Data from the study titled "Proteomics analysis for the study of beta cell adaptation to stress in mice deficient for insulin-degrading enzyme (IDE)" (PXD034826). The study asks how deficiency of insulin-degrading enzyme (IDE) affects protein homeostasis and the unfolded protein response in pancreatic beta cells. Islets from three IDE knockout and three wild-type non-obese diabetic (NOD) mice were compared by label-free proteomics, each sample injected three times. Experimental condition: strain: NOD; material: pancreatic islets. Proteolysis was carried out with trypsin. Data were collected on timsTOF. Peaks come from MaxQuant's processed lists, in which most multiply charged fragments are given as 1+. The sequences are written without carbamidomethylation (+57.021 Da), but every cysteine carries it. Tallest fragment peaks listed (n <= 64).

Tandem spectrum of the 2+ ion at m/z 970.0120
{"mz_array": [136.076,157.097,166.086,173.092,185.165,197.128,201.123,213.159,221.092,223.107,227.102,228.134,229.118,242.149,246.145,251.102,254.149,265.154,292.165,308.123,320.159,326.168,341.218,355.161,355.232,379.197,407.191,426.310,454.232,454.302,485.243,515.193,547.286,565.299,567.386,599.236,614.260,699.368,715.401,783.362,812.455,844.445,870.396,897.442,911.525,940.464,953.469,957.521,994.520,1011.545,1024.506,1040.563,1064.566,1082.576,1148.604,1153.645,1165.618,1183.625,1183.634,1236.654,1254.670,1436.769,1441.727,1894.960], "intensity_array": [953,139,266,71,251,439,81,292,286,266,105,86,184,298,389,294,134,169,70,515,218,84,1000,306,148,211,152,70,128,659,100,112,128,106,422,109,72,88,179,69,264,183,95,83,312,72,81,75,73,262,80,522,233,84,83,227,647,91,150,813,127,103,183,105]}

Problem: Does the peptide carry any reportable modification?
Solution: Negative.

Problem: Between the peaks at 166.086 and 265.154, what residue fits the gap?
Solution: Between the peaks lies a gap of 99.068, matching valine (V), for which the residue mass is 99.068.

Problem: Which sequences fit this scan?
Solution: VLQLINDNTATALSYGVF 99%

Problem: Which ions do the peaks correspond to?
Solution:
b3: 341.218
Imm-Y: 136.076
b12-18: 1236.654
b4: 454.302
b11-18: 1165.618
int. SYG: 308.123
b5: 567.386
int. LQ: 242.149
int. SY: 251.102
b2: 213.159
int. YG: 221.092
y1: 166.086
int. SY-28: 223.107
b9: 1011.545
a2: 185.165
b10-18: 1064.566
int. YGV: 320.159
y2: 265.154
int. SYGV: 407.191
b11: 1183.634
int. LQL: 355.232
int. GV: 157.097
b12: 1254.670
b14-18: 1436.769
y4: 485.243
int. IN: 228.134
b10: 1082.576
int. LS: 201.123
b9-17: 994.520
int. TA: 173.092
a4: 426.310

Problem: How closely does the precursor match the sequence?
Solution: Theoretical m/z 970.0122; mass error -0.2 ppm.

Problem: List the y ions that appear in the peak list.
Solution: y1, y2 and y4.